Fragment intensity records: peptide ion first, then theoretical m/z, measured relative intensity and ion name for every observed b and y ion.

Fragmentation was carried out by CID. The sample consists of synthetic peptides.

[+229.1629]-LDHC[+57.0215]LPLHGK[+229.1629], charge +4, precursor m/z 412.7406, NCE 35
228.48/1.0 "y4+++"
285.68/45.0 "y3++"
298.17/33.0 "b3++"
342.22/3.0 "y4++"
343.25/1.0 "b1"
351.87/16.0 "y7+++"
376.28/7.0 "y1"
378.19/26.0 "b4++"
390.75/66.0 "y5++"
397.56/42.0 "y8+++"
424.90/4.0 "b9+++"
433.30/100.0 "y2"
434.73/41.0 "b5++"
435.90/2.0 "y9+++"
447.29/46.0 "y6++"
458.28/45.0 "b2"
483.26/21.0 "b6++"
527.31/85.0 "y7++"
539.80/44.0 "b7++"
570.36/8.0 "y3"
595.34/12.0 "b3"
683.44/2.0 "y4"
780.49/3.0 "y5"
868.45/5.0 "b5"

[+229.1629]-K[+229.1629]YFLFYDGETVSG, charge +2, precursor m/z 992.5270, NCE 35
492.23/2.2 "y5"
587.43/4.5 "b1"
660.89/11.2 "b6++"
718.40/100.0 "b7++"
746.92/10.1 "b8++"
750.49/3.4 "b2"
811.44/80.9 "b9++"
827.34/1.1 "y8"
861.96/64.1 "b10++"
897.56/21.4 "b3"
911.49/59.6 "b11++"
955.01/52.8 "b12++"
974.41/2.2 "y9"
1010.64/11.2 "b4"
1157.71/13.5 "b5"
1320.78/7.9 "b6"
1435.80/9.0 "b7"
1492.82/1.1 "b8"
1621.87/4.5 "b9"

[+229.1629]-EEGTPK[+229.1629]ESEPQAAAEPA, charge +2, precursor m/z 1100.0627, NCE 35
359.21/12.0 "b1"
458.22/4.0 "y5"
488.26/12.0 "b2"
545.28/8.0 "b3"
646.32/16.0 "b4"
657.32/4.0 "y7"
658.86/12.0 "b8++"
723.38/32.0 "b9++"
728.88/40.0 "y12++"
754.37/32.0 "y8"
771.91/20.0 "b10++"
827.93/16.0 "y14++"
835.94/64.0 "b11++"
856.44/12.0 "y15++"
871.45/72.0 "b12++"
883.42/24.0 "y9"
906.97/100.0 "b13++"
920.96/4.0 "y16++"
942.49/16.0 "b14++"
970.45/24.0 "y10"
1007.01/56.0 "b15++"
1055.54/84.0 "b16++"
1229.68/20.0 "b7"
1445.75/56.0 "b9"
1553.80/8.0 "y13"

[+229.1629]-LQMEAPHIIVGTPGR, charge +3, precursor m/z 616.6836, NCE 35
232.14/1.0 "y2"
329.19/3.0 "y3"
343.25/2.0 "b1"
430.24/5.0 "y4"
471.31/2.0 "b2"
475.28/8.0 "y9++"
487.26/25.0 "y5"
518.78/100.0 "b7++"
523.81/11.0 "y10++"
559.33/12.0 "y11++"
575.32/50.0 "b8++"
586.33/33.0 "y6"
602.35/9.0 "b3"
631.86/30.0 "b9++"
681.39/26.0 "b10++"
699.41/53.0 "y7"
709.91/3.0 "b11++"
731.40/19.0 "b4"
760.43/2.0 "b12++"
802.43/27.0 "b5"
812.50/26.0 "y8"
837.47/2.0 "b14++"
899.49/3.0 "b6"
949.56/3.0 "y9"
1036.54/3.0 "b7"
1046.61/1.0 "y10"

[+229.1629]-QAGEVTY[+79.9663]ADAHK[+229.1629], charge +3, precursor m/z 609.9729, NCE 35
257.17/42.0 "y2++"
292.69/42.0 "y3++"
350.20/14.0 "y4++"
358.23/16.0 "b1"
376.28/100.0 "y1"
385.72/17.0 "y5++"
429.27/11.0 "b2"
486.29/9.0 "b3"
507.24/21.0 "y6++"
513.33/73.0 "y2"
557.76/25.0 "y7++"
584.37/44.0 "y3"
615.33/34.0 "b4"
671.82/2.0 "y9++"
699.40/31.0 "y4"
700.33/23.0 "y10++"
714.40/74.0 "b5"
726.82/37.0 "b11++"
735.85/37.0 "y11++"
770.44/22.0 "y5"
815.45/28.0 "b6"
1013.47/4.0 "y6"
1058.48/7.0 "b7"
1114.51/3.0 "y7"
1129.51/6.0 "b8"
1244.54/27.0 "b9"
1315.58/20.0 "b10"

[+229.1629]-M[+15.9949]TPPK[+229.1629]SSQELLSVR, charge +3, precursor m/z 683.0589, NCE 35
274.19/1.0 "y2"
361.22/6.2 "y3"
377.21/10.4 "b1"
474.30/5.2 "y4"
478.25/14.6 "b2"
558.83/8.3 "b6++"
575.31/3.1 "b3"
587.39/32.3 "y5"
602.34/8.3 "b7++"
666.37/11.5 "b8++"
672.36/3.1 "b4"
716.43/9.4 "y6"
730.89/22.9 "b9++"
736.94/6.2 "y11++"
785.46/100.0 "y12++"
787.44/24.0 "b10++"
835.99/40.6 "y13++"
843.98/12.5 "b11++"
844.49/25.0 "y7"
887.49/12.5 "b12++"
931.52/5.2 "y8"
937.03/12.5 "b13++"
1018.55/8.3 "y9"

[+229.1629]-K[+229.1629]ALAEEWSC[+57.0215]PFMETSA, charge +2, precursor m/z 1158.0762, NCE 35
538.22/1.0 "y5"
587.43/11.0 "b1"
658.47/6.0 "b2"
685.29/4.0 "y6"
687.40/5.0 "b8++"
767.41/28.0 "b9++"
771.55/11.0 "b3"
782.34/18.0 "y7"
815.94/27.0 "b10++"
842.59/14.0 "b4"
889.47/67.0 "b11++"
942.37/14.0 "y8"
954.99/28.0 "b12++"
971.63/24.0 "b5"
1019.51/97.0 "b13++"
1029.40/11.0 "y9"
1070.04/100.0 "b14++"
1100.67/33.0 "b6"
1113.55/54.0 "b15++"
1215.48/4.0 "y10"
1286.75/26.0 "b7"
1344.52/3.0 "y11"
1373.78/20.0 "b8"
1473.57/1.0 "y12"
1533.81/27.0 "b9"
1777.93/7.0 "b11"
1908.98/3.0 "b12"

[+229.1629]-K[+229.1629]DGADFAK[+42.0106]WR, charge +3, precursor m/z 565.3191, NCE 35
175.12/2.0 "y1"
294.22/5.0 "b1++"
351.73/100.0 "b2++"
361.20/2.0 "y2"
380.24/4.0 "b3++"
415.76/5.0 "b4++"
473.27/67.0 "b5++"
531.30/2.0 "y3"
546.81/13.0 "b6++"
554.26/1.0 "y9++"
582.33/10.0 "b7++"
602.34/4.0 "y4"
667.38/44.0 "b8++"
702.46/2.0 "b2"
749.41/41.0 "y5"
759.48/1.0 "b3"
760.42/15.0 "b9++"
864.44/5.0 "y6"
935.47/2.0 "y7"
945.54/1.0 "b5"
992.49/26.0 "y8"
1107.52/2.0 "y9"

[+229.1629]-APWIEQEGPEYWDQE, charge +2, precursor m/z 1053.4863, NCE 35
301.21/4.0 "b1"
391.15/10.0 "y3"
577.23/18.0 "y4"
584.34/22.0 "b3"
697.42/40.0 "b4"
740.29/18.0 "y5"
826.47/45.0 "b5"
869.33/1.0 "y6"
954.52/40.0 "b6"
966.38/29.0 "y7"
1023.41/75.0 "y8"
1083.57/100.0 "b7"
1140.59/40.0 "b8"
1152.45/25.0 "y9"
1237.64/1.0 "b9"
1280.51/25.0 "y10"
1366.68/35.0 "b10"
1409.55/27.0 "y11"
1522.63/16.0 "y12"
1529.75/48.0 "b11"
1715.83/32.0 "b12"
1805.77/17.0 "y14"
1830.85/10.0 "b13"

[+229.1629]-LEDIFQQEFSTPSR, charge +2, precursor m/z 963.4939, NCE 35
343.25/9.0 "b1"
359.20/9.0 "y3"
460.25/4.0 "y4"
472.30/19.0 "b2"
547.28/7.0 "y5"
587.32/100.0 "b3"
694.35/31.0 "y6"
700.41/23.0 "b4"
823.39/8.0 "y7"
847.48/20.0 "b5"
951.45/8.0 "y8"
975.53/14.0 "b6"
1079.51/14.0 "y9"
1103.59/12.0 "b7"
1226.58/32.0 "y10"
1232.64/27.0 "b8"
1339.66/96.0 "y11"
1379.70/13.0 "b9"
1454.69/23.0 "y12"
1466.74/7.0 "b10"
1567.78/8.0 "b11"
1583.73/19.0 "y13"
1751.87/5.0 "b13"

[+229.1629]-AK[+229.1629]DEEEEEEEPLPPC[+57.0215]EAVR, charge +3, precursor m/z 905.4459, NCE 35
345.22/2.0 "y3"
366.18/2.0 "y6++"
387.25/16.0 "b3++"
414.71/18.0 "y7++"
451.77/3.0 "b4++"
474.27/1.0 "y4"
516.29/4.0 "b5++"
519.77/2.0 "y9++"
580.81/10.0 "b6++"
634.30/2.0 "y5"
645.33/17.0 "b7++"
709.86/19.0 "b8++"
731.35/10.0 "y6"
773.49/8.0 "b3"
774.38/50.0 "b9++"
828.40/70.0 "y7"
838.90/100.0 "b10++"
887.43/31.0 "b11++"
941.49/4.0 "y8"
943.97/36.0 "b12++"
992.49/2.0 "b13++"
1031.58/1.0 "b5"
1038.54/71.0 "y9"
1041.02/4.0 "b14++"
1160.62/2.0 "b6"
1167.58/10.0 "y10"
1185.56/2.0 "b16++"
1221.08/3.0 "b17++"
1270.61/5.0 "b18++"
1289.66/2.0 "b7"
1296.63/6.0 "y11"
1418.71/2.0 "b8"
1425.67/3.0 "y12"
1547.75/4.0 "b9"
1554.71/2.0 "y13"
1676.79/8.0 "b10"
1886.93/4.0 "b12"
1941.84/3.0 "y16"

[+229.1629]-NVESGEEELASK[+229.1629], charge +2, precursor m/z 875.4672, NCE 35
344.21/50.0 "b1"
376.28/30.0 "y1"
443.28/42.0 "b2"
463.31/58.0 "y2"
534.34/51.0 "y3"
572.32/83.0 "b3"
647.43/61.0 "y4"
659.36/31.0 "b4"
716.38/17.0 "b5"
776.47/44.0 "y5"
845.42/50.0 "b6"
905.51/42.0 "y6"
974.46/42.0 "b7"
1034.56/13.0 "y7"
1091.58/45.0 "y8"
1103.51/68.0 "b8"
1178.61/100.0 "y9"
1216.59/48.0 "b9"
1287.63/45.0 "b10"
1307.65/55.0 "y10"
1374.66/17.0 "b11"
1406.72/31.0 "y11"

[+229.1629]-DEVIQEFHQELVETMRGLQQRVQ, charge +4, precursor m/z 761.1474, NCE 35
265.66/1.0 "y4++"
345.20/4.0 "b1"
474.24/14.0 "b2"
492.79/1.0 "y8++"
530.30/4.0 "y4"
558.31/3.0 "y9++"
573.31/28.0 "b3"
605.66/3.0 "y15+++"
608.83/40.0 "y10++"
614.31/13.0 "b8++"
651.34/48.0 "y16+++"
658.36/7.0 "y5"
673.35/6.0 "y11++"
678.34/28.0 "b9++"
686.39/33.0 "b4"
700.37/52.0 "y17+++"
722.89/27.0 "y12++"
738.71/12.0 "b16+++"
742.86/21.0 "b10++"
743.38/37.0 "y18+++"
771.45/7.0 "y6"
779.43/31.0 "y13++"
786.07/2.0 "y19+++"
795.41/5.0 "b18+++"
799.41/12.0 "b11++"
814.45/14.0 "b5"
823.76/3.0 "y20+++"
828.47/10.0 "y7"
838.09/6.0 "b19+++"
843.95/75.0 "y14++"
848.94/3.0 "b12++"
856.78/6.0 "y21+++"
899.80/26.0 "y22+++"
907.98/100.0 "y15++"
913.46/12.0 "b13++"
932.81/5.0 "b21+++"
943.49/50.0 "b6"
963.99/6.0 "b14++"
976.51/51.0 "y16++"
1050.04/15.0 "y17++"
1090.56/30.0 "b7"
1107.56/3.0 "b16++"
1114.57/11.0 "y18++"
1115.61/10.0 "y9"
1178.59/7.0 "y19++"
1227.62/4.0 "b8"